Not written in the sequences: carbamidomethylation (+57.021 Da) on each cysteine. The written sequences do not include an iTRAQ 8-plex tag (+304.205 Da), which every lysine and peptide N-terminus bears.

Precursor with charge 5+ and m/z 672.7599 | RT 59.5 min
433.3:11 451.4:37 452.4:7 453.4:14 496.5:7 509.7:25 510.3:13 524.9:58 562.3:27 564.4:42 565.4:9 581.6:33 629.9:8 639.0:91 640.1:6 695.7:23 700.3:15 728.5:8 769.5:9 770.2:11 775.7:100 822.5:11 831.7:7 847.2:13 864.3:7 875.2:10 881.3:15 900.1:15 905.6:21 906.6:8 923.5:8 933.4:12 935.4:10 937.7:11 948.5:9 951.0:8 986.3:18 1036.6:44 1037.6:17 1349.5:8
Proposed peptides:
1. QEPYTLPQGFTW(+31.99)DALDLGDRGVLK (prob. 70%)
Fragment annotation:
433.3 11 b(1)
451.4 37 y(1)
452.4 7 y(1) 13C
453.4 14 ?
496.5 7 y(6)^2+
509.7 25 ?
510.3 13 ?
524.9 58 y(7)^2+
562.3 27 b(2)
564.4 42 y(2)
565.4 9 y(2) 13C
581.6 33 y(8)^2+
629.9 8 y(9)-H2O^2+
639.0 91 y(9)^2+
640.1 6 ?
695.7 23 y(10)^2+
700.3 15 ?
728.5 8 ?
769.5 9 ?
770.2 11 ?
775.7 100 y(18)^3+
822.5 11 b(4)
831.7 7 ?
847.2 13 y(20)^3+
864.3 7 ?
875.2 10 ?
881.3 15 ?
900.1 15 ?
905.6 21 b(5)-H2O
906.6 8 b(5)-H2O 13C
923.5 8 b(5)
933.4 12 ?
935.4 10 ?
937.7 11 ?
948.5 9 y(14)^2+
951.0 8 ?
986.3 18 b(14)^2+
1036.6 44 b(6)
1037.6 17 b(6) 13C
1349.5 8 b(21)^2+

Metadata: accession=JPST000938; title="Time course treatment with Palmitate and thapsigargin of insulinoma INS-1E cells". Origin (species): Rattus rattus. Sample conditions: material: INS-1E insulinoma cells; strain: INS-1E. Digestion protease: trypsin. Fragmentation was carried out by CID, with LTQ Orbitrap Velos as the instrument. Fragments were measured at unit resolution, so match them within 0.5 m/z.